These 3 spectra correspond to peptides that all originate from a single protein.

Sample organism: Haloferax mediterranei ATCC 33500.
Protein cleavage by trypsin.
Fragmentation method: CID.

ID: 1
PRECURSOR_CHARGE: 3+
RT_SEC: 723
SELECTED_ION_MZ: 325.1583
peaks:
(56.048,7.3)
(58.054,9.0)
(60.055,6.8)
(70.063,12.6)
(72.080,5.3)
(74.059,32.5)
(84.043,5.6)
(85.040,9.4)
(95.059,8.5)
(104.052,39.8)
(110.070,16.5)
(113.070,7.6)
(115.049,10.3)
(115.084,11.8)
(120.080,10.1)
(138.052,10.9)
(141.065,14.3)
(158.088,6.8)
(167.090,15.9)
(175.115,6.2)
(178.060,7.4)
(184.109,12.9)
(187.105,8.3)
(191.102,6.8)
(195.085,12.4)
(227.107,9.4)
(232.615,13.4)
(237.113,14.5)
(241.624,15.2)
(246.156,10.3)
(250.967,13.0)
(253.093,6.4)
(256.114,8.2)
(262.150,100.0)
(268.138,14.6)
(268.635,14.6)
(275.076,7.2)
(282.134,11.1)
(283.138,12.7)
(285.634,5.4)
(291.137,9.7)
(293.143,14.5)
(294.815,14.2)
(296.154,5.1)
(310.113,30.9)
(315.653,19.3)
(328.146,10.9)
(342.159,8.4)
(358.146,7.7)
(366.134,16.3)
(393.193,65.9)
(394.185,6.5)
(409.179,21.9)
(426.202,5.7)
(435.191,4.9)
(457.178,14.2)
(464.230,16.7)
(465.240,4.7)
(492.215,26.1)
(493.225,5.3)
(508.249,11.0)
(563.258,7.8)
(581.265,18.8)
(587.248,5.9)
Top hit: GHDVTAMSR
P(correct): 90%
Fragment assignments:
  175.115 y1
  262.150 y2
  393.193 y3
  464.230 y4
  232.615 y4(2+)
  283.138 y5(2+)
  195.085 b2
  310.113 b3
  409.179 b4
  581.265 b6
  291.137 b6(2+)
  492.215 b5-H2O
  563.258 b6-H2O
  282.134 b6-H2O(2+)
  167.090 a2
  253.093 internal-HD
  72.080 V immonium
  74.059 T immonium
  104.052 M immonium
  110.070 H immonium

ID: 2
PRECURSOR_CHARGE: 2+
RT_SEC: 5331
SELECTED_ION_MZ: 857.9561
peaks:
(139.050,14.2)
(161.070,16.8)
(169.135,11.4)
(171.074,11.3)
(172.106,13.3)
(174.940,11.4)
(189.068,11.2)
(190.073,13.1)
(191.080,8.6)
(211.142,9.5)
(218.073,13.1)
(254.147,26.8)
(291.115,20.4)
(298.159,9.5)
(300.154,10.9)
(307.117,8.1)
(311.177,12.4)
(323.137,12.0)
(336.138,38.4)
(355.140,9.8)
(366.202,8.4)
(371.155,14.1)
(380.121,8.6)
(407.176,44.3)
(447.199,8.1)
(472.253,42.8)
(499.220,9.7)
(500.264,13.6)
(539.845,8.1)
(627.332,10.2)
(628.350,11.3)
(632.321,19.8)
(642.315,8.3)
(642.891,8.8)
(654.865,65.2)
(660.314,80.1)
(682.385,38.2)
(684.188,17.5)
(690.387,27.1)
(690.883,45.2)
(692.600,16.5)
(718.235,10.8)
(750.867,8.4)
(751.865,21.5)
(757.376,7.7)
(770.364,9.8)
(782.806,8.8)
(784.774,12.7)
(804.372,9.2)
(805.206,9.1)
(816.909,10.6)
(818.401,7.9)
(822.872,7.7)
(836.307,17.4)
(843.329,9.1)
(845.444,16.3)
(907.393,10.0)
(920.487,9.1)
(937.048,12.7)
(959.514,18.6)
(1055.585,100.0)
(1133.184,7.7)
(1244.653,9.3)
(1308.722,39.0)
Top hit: GMFAPGVPLYPLPGNGK
P(correct): 99%
Fragment assignments:
  472.253 y5
  682.385 y7
  845.444 y8
  1055.585 y10
  1308.722 y13
  654.865 y13(2+)
  690.387 y14(2+)
  189.068 b2
  336.138 b3
  407.176 b4
  660.314 b7
  757.376 b8
  642.315 b7-H2O
  632.321 a7
  211.142 internal-PL
  254.147 internal-PGV
  690.883 y14(2+) isotope

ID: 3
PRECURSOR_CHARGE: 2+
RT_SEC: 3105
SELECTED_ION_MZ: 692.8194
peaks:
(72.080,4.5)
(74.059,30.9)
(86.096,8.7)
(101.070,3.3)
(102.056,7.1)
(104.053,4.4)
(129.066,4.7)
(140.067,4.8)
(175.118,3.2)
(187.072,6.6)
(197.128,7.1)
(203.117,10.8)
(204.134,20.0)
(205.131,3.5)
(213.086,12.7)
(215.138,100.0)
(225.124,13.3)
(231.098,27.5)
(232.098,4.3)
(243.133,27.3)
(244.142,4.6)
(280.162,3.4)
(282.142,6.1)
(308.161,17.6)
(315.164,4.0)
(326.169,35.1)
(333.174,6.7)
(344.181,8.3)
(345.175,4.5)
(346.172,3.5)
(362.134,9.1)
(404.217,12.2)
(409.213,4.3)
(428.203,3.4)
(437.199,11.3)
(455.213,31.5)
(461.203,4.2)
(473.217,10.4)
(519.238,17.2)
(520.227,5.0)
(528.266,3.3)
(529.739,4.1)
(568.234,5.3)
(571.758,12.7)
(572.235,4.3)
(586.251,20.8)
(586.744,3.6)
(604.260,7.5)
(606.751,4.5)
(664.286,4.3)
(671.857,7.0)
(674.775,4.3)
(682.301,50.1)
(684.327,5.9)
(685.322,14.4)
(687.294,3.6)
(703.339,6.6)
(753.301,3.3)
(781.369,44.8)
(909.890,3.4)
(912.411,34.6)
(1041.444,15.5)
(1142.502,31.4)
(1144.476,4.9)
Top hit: EITEMVYDAEGK
P(correct): 99%
Fragment assignments:
  204.134 y2
  333.174 y3
  404.217 y4
  519.238 y5
  682.301 y6
  781.369 y7
  912.411 y8
  1041.444 y9
  1142.502 y10
  571.758 y10(2+)
  243.133 b2
  344.181 b3
  473.217 b4
  604.260 b5
  703.339 b6
  315.164 y3-H2O
  664.286 y6-H2O
  225.124 b2-H2O
  326.169 b3-H2O
  455.213 b4-H2O
  586.251 b5-H2O
  685.322 b6-H2O
  102.056 a1
  215.138 a2
  187.072 internal-DA
  213.086 internal-TE-H2O
  231.098 internal-TE
  362.134 internal-TEM
  461.203 internal-TEMV
  72.080 V immonium
  74.059 T immonium
  86.096 L/I immonium
  104.053 M immonium

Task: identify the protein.
Complex I NDUFA9 subunit family protein (HFX_2262, I3R6U0).

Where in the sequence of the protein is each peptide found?
GHDVTAMSR (24-32), GMFAPGVPLYPLPGNGK (166-182), EITEMVYDAEGK (223-234).

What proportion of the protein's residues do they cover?
Covered: 38 of 301 residues = 13%.